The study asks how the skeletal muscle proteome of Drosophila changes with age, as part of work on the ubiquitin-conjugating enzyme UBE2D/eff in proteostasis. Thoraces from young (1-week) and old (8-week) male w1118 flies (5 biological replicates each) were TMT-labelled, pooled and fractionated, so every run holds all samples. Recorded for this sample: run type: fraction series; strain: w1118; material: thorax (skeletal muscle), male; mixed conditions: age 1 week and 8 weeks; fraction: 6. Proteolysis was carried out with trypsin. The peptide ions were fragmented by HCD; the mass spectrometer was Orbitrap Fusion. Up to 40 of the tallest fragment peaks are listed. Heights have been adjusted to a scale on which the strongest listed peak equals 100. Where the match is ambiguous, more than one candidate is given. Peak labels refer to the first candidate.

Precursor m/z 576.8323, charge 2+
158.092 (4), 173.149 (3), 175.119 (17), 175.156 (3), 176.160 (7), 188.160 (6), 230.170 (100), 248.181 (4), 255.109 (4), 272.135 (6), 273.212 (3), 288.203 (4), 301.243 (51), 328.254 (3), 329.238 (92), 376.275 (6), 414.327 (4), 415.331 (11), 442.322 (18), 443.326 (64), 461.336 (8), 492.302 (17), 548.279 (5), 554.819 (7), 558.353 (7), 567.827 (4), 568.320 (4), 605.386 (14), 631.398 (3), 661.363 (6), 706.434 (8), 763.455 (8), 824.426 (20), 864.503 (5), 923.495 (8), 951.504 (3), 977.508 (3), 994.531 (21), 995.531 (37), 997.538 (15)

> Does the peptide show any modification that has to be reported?
Modified: yes (a TMT 6/10/11-plex tag on the N-terminus).

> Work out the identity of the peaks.
| m/z | ion |
|---|---|
| 175.12 | y1 +R |
| 548.28 | y5 |
| 661.36 | y6 +L |
| 824.43 | y7 +Y |
| 329.24 | b1 +[+229.1629]-V |
| 492.30 | b2 +Y |
| 605.39 | b3 +L |
| 706.43 | b4 +T |
| 763.46 | b5 +G |
| 864.50 | b6 +T |
| 158.09 | y1-NH3 |
| 272.14 | y2-NH3 |
| 301.24 | a1 |
| 567.83 | parent-H2O(2+) |
| 568.32 | parent-NH3(2+) |
| 230.17 | tag ion |

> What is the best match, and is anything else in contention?
* [+229.1629]-VYLTGTNR | confident

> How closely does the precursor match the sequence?
The calculated value is m/z 576.8324, and the resulting error is -0.1 ppm.

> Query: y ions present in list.
y1, y5, y6 and y7.

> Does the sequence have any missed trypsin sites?
No missed cleavages.

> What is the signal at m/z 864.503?
Peak at m/z 864.503, assigned b6: the first 6 residues (VYLTGT), charge 1+.